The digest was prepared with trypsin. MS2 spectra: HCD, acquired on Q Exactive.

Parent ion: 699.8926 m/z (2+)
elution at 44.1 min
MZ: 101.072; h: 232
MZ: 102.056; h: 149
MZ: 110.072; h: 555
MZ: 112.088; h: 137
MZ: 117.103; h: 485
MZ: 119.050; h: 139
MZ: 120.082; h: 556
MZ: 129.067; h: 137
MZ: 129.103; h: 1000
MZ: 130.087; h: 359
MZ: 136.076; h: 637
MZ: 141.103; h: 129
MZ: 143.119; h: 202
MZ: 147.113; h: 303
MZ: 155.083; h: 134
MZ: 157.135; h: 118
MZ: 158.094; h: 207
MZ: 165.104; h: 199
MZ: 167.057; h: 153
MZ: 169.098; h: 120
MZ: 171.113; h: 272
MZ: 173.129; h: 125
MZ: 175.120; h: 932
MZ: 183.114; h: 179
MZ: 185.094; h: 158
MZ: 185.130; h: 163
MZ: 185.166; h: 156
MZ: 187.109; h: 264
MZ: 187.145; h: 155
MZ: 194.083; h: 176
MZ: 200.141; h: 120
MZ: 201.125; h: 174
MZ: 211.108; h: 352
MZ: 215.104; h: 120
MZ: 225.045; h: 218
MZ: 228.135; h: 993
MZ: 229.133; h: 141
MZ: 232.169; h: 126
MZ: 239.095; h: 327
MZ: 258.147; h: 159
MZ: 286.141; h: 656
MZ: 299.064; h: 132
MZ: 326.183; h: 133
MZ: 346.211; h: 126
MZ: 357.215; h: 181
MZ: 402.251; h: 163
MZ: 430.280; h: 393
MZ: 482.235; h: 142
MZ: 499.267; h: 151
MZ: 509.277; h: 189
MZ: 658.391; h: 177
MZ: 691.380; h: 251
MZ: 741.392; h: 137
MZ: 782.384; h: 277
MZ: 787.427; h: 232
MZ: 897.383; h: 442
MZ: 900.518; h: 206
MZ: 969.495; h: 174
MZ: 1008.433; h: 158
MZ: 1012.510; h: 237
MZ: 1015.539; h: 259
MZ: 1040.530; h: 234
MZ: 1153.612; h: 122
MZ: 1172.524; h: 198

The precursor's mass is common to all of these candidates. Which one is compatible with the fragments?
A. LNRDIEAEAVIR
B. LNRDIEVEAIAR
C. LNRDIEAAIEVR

B fits best.

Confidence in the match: 0.99
Peak identities: 102.056 imm(E) | 112.088 imm(R-17) | 158.094 y1-17 | 175.120 y1 | 200.141 a2 | 211.108 b2-17 | 228.135 b2 | 229.133 y2-17 | 430.280 y4 | 482.235 b4-17 | 499.267 b4 | 658.391 y6 | 691.380 prec-17^2+ | 741.392 b6 | 787.427 y7 | 900.518 y8 | 969.495 b8 | 1015.539 y9 | 1040.530 b9 | 1153.612 b10